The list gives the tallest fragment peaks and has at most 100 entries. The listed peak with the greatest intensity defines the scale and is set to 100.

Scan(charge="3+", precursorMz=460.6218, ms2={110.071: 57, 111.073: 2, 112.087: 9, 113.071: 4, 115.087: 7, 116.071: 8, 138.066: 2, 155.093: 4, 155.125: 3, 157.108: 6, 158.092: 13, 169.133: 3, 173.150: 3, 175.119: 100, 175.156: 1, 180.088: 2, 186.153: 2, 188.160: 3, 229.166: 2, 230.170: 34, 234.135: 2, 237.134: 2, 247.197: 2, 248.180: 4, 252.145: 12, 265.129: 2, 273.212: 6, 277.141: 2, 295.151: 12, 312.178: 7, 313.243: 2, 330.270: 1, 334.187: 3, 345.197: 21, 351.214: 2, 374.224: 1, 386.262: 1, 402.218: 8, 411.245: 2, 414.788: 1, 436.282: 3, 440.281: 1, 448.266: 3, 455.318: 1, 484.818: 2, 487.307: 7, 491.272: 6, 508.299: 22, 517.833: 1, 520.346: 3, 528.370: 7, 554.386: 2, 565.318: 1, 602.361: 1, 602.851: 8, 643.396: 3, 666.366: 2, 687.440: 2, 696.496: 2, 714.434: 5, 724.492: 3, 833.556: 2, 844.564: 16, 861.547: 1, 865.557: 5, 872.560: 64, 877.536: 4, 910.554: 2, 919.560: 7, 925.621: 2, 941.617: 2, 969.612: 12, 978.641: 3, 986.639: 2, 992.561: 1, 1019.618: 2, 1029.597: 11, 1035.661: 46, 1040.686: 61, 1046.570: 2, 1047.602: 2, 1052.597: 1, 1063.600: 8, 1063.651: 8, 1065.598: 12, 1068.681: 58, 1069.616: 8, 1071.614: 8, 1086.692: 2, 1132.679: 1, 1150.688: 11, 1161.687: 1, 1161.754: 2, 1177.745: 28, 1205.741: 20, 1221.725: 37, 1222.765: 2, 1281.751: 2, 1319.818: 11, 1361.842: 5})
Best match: [TMT6plex]-DGLK[TMT6plex]PVHR
Probability: 0.99
PTMs: a TMT 6/10/11-plex tag on the N-terminus and a TMT 6/10/11-plex tag on K4
Monoisotopic mass: 1378.8451 Da
Precursor mass error: -1.1 ppm
Explained intensity: 69%
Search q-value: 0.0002
Neutral mass: 1378.844 Da
Order not shown by the fragments: none
Explained peaks: 175.119 = y1 | 872.560 = b4 | 1040.686 = a6 | 1068.681 = b6 | 110.071 = H immonium | 1035.661 = y7 | 230.170 = intact tag | 1177.745 = a7 | 508.299 = y4 | 345.197 = b1 | 1205.741 = b7 | 844.564 = a4 | 158.092 = y1-NH3 | 969.612 = b5 | 295.151 = y2-NH3 | 112.087 = R-NH3 immonium | 402.218 = b2 | 312.178 = y2 | 528.370 = int GLK[TMT6plex] | 487.307 = a3 | 491.272 = y4-NH3 | 157.108 = y1-H2O | 865.557 = y5 | 334.187 = int PVH | 978.641 = y6 | 941.617 = a5 | 111.073 = H immonium isotope | 237.134 = int VH | 554.386 = int K[TMT6plex]PV | 411.245 = y3 | 455.318 = int K[TMT6plex]P | 374.224 = a2

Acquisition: The sample was sourced from Staphylococcus aureus. Experimental condition: tmt mix: ticagrelor doses and temperatures (2D thermal proteome profiling). Proteolytic enzyme: trypsin. Acquired on Q Exactive.